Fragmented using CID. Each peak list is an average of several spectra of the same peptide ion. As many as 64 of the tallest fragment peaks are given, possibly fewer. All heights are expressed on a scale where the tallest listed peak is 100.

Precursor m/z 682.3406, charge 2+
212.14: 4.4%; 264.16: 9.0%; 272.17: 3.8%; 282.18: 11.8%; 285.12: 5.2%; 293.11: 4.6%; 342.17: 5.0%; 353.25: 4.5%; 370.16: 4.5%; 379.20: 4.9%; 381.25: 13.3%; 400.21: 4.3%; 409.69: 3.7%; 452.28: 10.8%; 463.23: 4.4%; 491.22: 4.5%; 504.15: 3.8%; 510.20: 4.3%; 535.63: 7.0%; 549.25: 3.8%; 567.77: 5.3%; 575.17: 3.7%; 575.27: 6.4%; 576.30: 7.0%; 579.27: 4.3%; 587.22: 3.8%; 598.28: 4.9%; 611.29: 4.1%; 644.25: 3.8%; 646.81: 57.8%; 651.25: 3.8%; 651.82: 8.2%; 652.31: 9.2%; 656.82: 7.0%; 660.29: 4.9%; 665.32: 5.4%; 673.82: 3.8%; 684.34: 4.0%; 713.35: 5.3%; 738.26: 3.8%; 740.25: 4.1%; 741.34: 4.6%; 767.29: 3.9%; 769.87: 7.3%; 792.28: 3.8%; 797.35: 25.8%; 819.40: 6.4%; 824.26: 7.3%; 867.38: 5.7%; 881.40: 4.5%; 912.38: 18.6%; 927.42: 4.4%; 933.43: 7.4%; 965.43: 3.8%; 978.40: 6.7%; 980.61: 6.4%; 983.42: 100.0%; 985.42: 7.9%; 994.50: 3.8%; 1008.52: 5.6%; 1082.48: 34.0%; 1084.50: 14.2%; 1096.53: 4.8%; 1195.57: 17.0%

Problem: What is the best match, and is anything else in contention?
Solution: {"APLVADGEDSYVK": "99%"}

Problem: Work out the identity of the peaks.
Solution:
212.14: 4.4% [unassigned]; 264.16: 9.0% [b3-H2O]; 272.17: 3.8% [unassigned]; 282.18: 11.8% [b3]; 285.12: 5.2% [unassigned]; 293.11: 4.6% [unassigned]; 342.17: 5.0% [unassigned]; 353.25: 4.5% [a4]; 370.16: 4.5% [unassigned]; 379.20: 4.9% [unassigned]; 381.25: 13.3% [b4]; 400.21: 4.3% [unassigned]; 409.69: 3.7% [unassigned]; 452.28: 10.8% [b5]; 463.23: 4.4% [unassigned]; 491.22: 4.5% [unassigned]; 504.15: 3.8% [unassigned]; 510.20: 4.3% [unassigned]; 535.63: 7.0% [unassigned]; 549.25: 3.8% [unassigned]; 567.77: 5.3% [unassigned]; 575.17: 3.7% [unassigned]; 575.27: 6.4% [unassigned]; 576.30: 7.0% [unassigned]; 579.27: 4.3% [unassigned]; 587.22: 3.8% [unassigned]; 598.28: 4.9% [y11 2+]; 611.29: 4.1% [y5]; 644.25: 3.8% [unassigned]; 646.81: 57.8% [y12 2+]; 651.25: 3.8% [unassigned]; 651.82: 8.2% [unassigned]; 652.31: 9.2% [unassigned]; 656.82: 7.0% [unassigned]; 660.29: 4.9% [unassigned]; 665.32: 5.4% [unassigned]; 673.82: 3.8% [p-NH3 2+]; 684.34: 4.0% [unassigned]; 713.35: 5.3% [unassigned]; 738.26: 3.8% [unassigned]; 740.25: 4.1% [unassigned]; 741.34: 4.6% [unassigned]; 767.29: 3.9% [unassigned]; 769.87: 7.3% [unassigned]; 792.28: 3.8% [unassigned]; 797.35: 25.8% [y7]; 819.40: 6.4% [unassigned]; 824.26: 7.3% [unassigned]; 867.38: 5.7% [unassigned]; 881.40: 4.5% [unassigned]; 912.38: 18.6% [y8]; 927.42: 4.4% [unassigned]; 933.43: 7.4% [unassigned]; 965.43: 3.8% [unassigned]; 978.40: 6.7% [unassigned]; 980.61: 6.4% [unassigned]; 983.42: 100.0% [y9]; 985.42: 7.9% [unassigned]; 994.50: 3.8% [unassigned]; 1008.52: 5.6% [unassigned]; 1082.48: 34.0% [y10]; 1084.50: 14.2% [unassigned]; 1096.53: 4.8% [unassigned]; 1195.57: 17.0% [y11]

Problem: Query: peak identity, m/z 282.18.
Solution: m/z 282.18, ion b3, the first 3 residues (APL), charge 1+.

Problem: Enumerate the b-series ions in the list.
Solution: b3, b4 and b5.

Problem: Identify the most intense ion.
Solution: You are looking at y9 at m/z 983.42, which corresponds to the last 9 residues (ADGEDSYVK), charge 1+.

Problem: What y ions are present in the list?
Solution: y5, y7, y8, y9, y10, y11 and y12.